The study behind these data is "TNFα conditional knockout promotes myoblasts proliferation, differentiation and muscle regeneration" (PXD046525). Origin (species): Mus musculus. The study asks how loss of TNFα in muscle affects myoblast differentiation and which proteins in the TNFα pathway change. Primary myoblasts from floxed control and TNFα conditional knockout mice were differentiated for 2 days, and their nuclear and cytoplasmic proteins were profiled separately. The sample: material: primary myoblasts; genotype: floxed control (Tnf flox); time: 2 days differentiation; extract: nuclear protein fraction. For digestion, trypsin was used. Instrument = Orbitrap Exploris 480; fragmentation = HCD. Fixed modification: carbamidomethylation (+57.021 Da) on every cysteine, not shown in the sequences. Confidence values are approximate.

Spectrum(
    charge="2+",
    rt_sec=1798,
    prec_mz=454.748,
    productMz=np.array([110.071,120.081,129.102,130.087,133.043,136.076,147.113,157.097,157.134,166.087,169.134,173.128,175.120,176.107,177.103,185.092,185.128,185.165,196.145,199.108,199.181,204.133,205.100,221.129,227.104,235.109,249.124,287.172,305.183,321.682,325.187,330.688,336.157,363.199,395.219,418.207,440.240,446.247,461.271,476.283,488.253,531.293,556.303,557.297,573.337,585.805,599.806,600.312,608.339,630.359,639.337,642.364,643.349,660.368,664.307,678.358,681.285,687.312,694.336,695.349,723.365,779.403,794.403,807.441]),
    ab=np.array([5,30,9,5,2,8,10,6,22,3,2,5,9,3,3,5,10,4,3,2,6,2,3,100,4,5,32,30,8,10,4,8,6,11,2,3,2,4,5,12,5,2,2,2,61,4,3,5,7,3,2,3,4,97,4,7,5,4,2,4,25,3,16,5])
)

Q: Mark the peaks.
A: {"y1 +R": 175.120, "y3 +ST": 363.199, "y4 +L": 476.283, "y5 +P": 573.337, "y5^2": 287.172, "y6 +S": 660.368, "y6^2": 330.688, "y7 +F": 807.441, "b2 +TF": 249.124, "b3 +S": 336.157, "y6-18": 642.364, "y6-17": 643.349, "y6-18^2": 321.682, "y7-18^2": 395.219, "a2": 221.129, "int. SP-28": 157.097, "int. SP": 185.092, "int. FS": 235.109, "immonium F": 120.081}

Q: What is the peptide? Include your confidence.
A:
- TFSPLSTR, probability 0.99

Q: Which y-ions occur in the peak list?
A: y1, y3, y4, y5, y6 and y7.

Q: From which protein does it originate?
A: Neuropilin-1 (Nrp1, P97333), residues 553 to 560.

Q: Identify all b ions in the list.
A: b2 and b3.